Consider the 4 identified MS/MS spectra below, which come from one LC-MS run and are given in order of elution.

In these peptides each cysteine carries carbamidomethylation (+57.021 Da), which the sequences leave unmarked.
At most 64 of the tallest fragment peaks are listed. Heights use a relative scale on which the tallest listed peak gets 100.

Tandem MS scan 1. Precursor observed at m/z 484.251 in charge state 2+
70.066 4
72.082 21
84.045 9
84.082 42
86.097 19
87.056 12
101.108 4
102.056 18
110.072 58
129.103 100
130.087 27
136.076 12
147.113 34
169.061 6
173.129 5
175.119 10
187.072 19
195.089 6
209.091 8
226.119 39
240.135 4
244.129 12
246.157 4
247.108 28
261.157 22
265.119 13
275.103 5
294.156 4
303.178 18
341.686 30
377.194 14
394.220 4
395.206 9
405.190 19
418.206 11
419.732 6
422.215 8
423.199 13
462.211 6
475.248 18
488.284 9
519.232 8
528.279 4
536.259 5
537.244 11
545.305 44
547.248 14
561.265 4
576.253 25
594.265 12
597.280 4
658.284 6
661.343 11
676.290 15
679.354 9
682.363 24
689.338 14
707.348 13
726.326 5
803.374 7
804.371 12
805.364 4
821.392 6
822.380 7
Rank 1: EGVHGGGLNK, 99%
Elemental formula: C40H66N14O14 | Theoretical neutral mass: 966.4883 Da
Peaks accounted for:
70.066 4 unknown
72.082 21 V immonium
84.045 9 E-H2O immonium
84.082 42 K-NH3 immonium
86.097 19 L/I immonium
87.056 12 N immonium
101.108 4 K immonium
102.056 18 a1
110.072 58 H immonium
129.103 100 y1-H2O
130.087 27 y1-NH3
136.076 12 unknown
147.113 34 y1
169.061 6 b2-H2O
173.129 5 unknown
175.119 10 unknown
187.072 19 b2
195.089 6 internal-HG
209.091 8 unknown
226.119 39 unknown
240.135 4 unknown
244.129 12 y2-NH3
246.157 4 unknown
247.108 28 unknown
261.157 22 y2
265.119 13 unknown
275.103 5 unknown
294.156 4 internal-GVH
303.178 18 unknown
341.686 30 y7 2+
377.194 14 unknown
394.220 4 unknown
395.206 9 a4
405.190 19 b4-H2O
418.206 11 unknown
419.732 6 y9 2+
422.215 8 unknown
423.199 13 b4
462.211 6 b5-H2O
475.248 18 precursor-H2O 2+
488.284 9 y5
519.232 8 b6-H2O
528.279 4 y6-NH3
536.259 5 unknown
537.244 11 b6
545.305 44 y6
547.248 14 unknown
561.265 4 unknown
576.253 25 b7-H2O
594.265 12 b7
597.280 4 unknown
658.284 6 unknown
661.343 11 unknown
676.290 15 unknown
679.354 9 a8
682.363 24 y7
689.338 14 b8-H2O
707.348 13 b8
726.326 5 unknown
803.374 7 b9-H2O
804.371 12 b9-NH3
805.364 4 unknown
821.392 6 b9
822.380 7 unknown

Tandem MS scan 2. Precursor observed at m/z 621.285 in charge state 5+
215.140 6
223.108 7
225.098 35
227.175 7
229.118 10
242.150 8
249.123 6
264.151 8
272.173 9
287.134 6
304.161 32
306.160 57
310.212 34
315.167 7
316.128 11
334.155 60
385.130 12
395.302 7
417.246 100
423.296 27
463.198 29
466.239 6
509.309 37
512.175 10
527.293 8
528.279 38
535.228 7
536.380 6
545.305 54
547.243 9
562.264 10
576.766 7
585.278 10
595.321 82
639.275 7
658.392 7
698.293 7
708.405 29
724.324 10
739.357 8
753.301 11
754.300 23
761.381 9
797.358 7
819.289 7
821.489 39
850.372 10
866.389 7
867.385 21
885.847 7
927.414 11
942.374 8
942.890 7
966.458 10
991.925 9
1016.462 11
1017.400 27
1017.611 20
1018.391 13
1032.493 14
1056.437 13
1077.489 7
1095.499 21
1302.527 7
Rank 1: FWEVISDEHGIDPTGSYHGDSDLQLER, 90%
Elemental formula: C136H196N36O48 | Theoretical neutral mass: 3101.4003 Da
Peaks accounted for:
215.140 6 unknown
223.108 7 unknown
225.098 35 unknown
227.175 7 unknown
229.118 10 unknown
242.150 8 unknown
249.123 6 unknown
264.151 8 y4-H2O 2+
272.173 9 unknown
287.134 6 y2-NH3
304.161 32 y2
306.160 57 a2
310.212 34 unknown
315.167 7 unknown
316.128 11 unknown
334.155 60 b2
385.130 12 unknown
395.302 7 unknown
417.246 100 y3
423.296 27 unknown
463.198 29 b3
466.239 6 unknown
509.309 37 unknown
512.175 10 unknown
527.293 8 y4-H2O
528.279 38 y4-NH3
535.228 7 unknown
536.380 6 unknown
545.305 54 y4
547.243 9 unknown
562.264 10 b4
576.766 7 y10-NH3 2+
585.278 10 y10 2+
595.321 82 unknown
639.275 7 unknown
658.392 7 y5
698.293 7 unknown
708.405 29 unknown
724.324 10 unknown
739.357 8 unknown
753.301 11 unknown
754.300 23 unknown
761.381 9 unknown
797.358 7 unknown
819.289 7 unknown
821.489 39 unknown
850.372 10 unknown
866.389 7 unknown
867.385 21 unknown
885.847 7 unknown
927.414 11 unknown
942.374 8 unknown
942.890 7 unknown
966.458 10 unknown
991.925 9 unknown
1016.462 11 unknown
1017.400 27 unknown
1017.611 20 unknown
1018.391 13 unknown
1032.493 14 y9
1056.437 13 unknown
1077.489 7 unknown
1095.499 21 unknown
1302.527 7 unknown

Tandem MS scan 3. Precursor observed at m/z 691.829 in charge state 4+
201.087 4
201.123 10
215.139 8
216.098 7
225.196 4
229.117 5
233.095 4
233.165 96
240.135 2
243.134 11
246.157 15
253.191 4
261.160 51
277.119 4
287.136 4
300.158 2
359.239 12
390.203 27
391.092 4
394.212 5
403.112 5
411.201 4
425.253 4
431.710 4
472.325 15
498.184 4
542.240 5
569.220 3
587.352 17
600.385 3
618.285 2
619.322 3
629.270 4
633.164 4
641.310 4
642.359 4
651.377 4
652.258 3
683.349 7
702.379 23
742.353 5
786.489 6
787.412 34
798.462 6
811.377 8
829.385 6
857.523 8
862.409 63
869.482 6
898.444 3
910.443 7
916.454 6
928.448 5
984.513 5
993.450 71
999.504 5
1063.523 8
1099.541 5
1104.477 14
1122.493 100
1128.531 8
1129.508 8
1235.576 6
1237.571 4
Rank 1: AYHEQLTVAEITNACFEPANQMVK, 90%
Elemental formula: C120H186N32O39S2 | Theoretical neutral mass: 2763.2996 Da
Peaks accounted for:
201.087 4 unknown
201.123 10 unknown
215.139 8 unknown
216.098 7 unknown
225.196 4 unknown
229.117 5 unknown
233.095 4 unknown
233.165 96 unknown
240.135 2 unknown
243.134 11 unknown
246.157 15 unknown
253.191 4 unknown
261.160 51 unknown
277.119 4 unknown
287.136 4 unknown
300.158 2 unknown
359.239 12 unknown
390.203 27 unknown
391.092 4 unknown
394.212 5 y7 2+
403.112 5 unknown
411.201 4 unknown
425.253 4 unknown
431.710 4 unknown
472.325 15 unknown
498.184 4 unknown
542.240 5 unknown
569.220 3 unknown
587.352 17 unknown
600.385 3 unknown
618.285 2 unknown
619.322 3 y5
629.270 4 b5
633.164 4 unknown
641.310 4 unknown
642.359 4 unknown
651.377 4 unknown
652.258 3 unknown
683.349 7 unknown
702.379 23 unknown
742.353 5 b6
786.489 6 unknown
787.412 34 y7
798.462 6 unknown
811.377 8 unknown
829.385 6 unknown
857.523 8 unknown
862.409 63 unknown
869.482 6 unknown
898.444 3 unknown
910.443 7 unknown
916.454 6 y8
928.448 5 unknown
984.513 5 unknown
993.450 71 unknown
999.504 5 unknown
1063.523 8 y9
1099.541 5 unknown
1104.477 14 unknown
1122.493 100 unknown
1128.531 8 unknown
1129.508 8 unknown
1235.576 6 unknown
1237.571 4 unknown

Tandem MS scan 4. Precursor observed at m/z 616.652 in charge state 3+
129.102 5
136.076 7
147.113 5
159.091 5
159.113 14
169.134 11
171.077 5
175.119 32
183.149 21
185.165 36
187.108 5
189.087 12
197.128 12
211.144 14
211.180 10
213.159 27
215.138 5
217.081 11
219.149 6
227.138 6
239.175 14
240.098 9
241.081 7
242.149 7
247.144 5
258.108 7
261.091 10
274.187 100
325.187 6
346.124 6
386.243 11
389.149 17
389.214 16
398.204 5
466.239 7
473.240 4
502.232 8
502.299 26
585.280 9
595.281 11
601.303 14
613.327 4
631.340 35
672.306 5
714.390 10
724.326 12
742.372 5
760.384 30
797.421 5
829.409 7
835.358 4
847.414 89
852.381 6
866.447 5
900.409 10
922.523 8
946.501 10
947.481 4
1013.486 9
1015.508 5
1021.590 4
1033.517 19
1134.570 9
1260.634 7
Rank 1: VLMEQLTSVSEELDVR, 99%
Elemental formula: C78H134N20O29S | Theoretical neutral mass: 1846.9346 Da
Peaks accounted for:
129.102 5 unknown
136.076 7 unknown
147.113 5 unknown
159.091 5 unknown
159.113 14 internal-SV-CO
169.134 11 unknown
171.077 5 internal-TS-H2O
175.119 32 y1
183.149 21 unknown
185.165 36 a2
187.108 5 internal-SV
189.087 12 internal-TS
197.128 12 internal-LT-H2O
211.144 14 unknown
211.180 10 unknown
213.159 27 b2
215.138 5 internal-LT
217.081 11 internal-SE
219.149 6 unknown
227.138 6 unknown
239.175 14 unknown
240.098 9 internal-EQ-H2O
241.081 7 unknown
242.149 7 unknown
247.144 5 unknown
258.108 7 internal-EQ
261.091 10 internal-ME
274.187 100 y2
325.187 6 unknown
346.124 6 internal-SEE
386.243 11 unknown
389.149 17 internal-MEQ
389.214 16 y3
398.204 5 unknown
466.239 7 unknown
473.240 4 b4
502.232 8 internal-LMEQ
502.299 26 y4
585.280 9 unknown
595.281 11 unknown
601.303 14 b5
613.327 4 y5-H2O
631.340 35 y5
672.306 5 unknown
714.390 10 b6
724.326 12 unknown
742.372 5 y6-H2O
760.384 30 y6
797.421 5 b7-H2O
829.409 7 y7-H2O
835.358 4 unknown
847.414 89 y7
852.381 6 unknown
866.447 5 unknown
900.409 10 unknown
922.523 8 unknown
946.501 10 unknown
947.481 4 unknown
1013.486 9 unknown
1015.508 5 y9-H2O
1021.590 4 unknown
1033.517 19 y9
1134.570 9 y10
1260.634 7 unknown
Probable co-eluting peptide: LQQLFNHTMFILEQEEYQR/4 at m/z 617.56, with 242.149 b2 | 466.239 y3 | 595.281 y4 | 724.326 y5 | 852.381 y6

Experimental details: The sample is from Mus musculus. Peptides were generated by digestion with trypsin. These spectra were measured on Q Exactive Plus.